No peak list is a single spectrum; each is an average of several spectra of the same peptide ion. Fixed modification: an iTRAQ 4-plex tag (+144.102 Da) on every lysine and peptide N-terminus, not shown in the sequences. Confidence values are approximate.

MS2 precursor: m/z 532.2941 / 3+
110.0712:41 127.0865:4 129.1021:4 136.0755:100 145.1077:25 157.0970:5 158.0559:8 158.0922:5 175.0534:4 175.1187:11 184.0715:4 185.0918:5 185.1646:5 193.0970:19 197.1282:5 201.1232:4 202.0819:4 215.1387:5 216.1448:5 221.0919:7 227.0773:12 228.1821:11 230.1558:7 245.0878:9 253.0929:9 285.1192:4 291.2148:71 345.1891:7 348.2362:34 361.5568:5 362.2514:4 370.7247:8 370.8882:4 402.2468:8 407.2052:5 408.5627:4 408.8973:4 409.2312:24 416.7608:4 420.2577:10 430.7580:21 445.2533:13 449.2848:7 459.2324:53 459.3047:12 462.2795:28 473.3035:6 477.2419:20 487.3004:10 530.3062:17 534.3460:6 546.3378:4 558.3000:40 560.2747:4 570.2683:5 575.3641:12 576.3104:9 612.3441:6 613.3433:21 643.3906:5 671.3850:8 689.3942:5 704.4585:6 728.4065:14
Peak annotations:
291.2148  y1
348.2362  y2
462.2795  y3
575.3641  y4
216.1448  b1
345.1891  b2
459.2324  b3
558.3000  b4
671.3850  b5
728.4065  b6
445.2533  y3-NH3
530.3062  a4
643.3906  a5
193.0970  int(GY-CO)
221.0919  int(GY)
136.0755  Y immonium
145.1077  whole tag
Call: AENVLGYELNGK
Conf.: 0.99
PTMs: only the fixed ones
Elemental formula: C65[13C]6H115N17[15N]2O22
Matched intensity: 54%
Bond coverage: 10 of 11
Residues whose order the peaks leave open: Y7-E8

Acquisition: Sample organism: Plasmodium falciparum. The spectra were recorded with HCD fragmentation.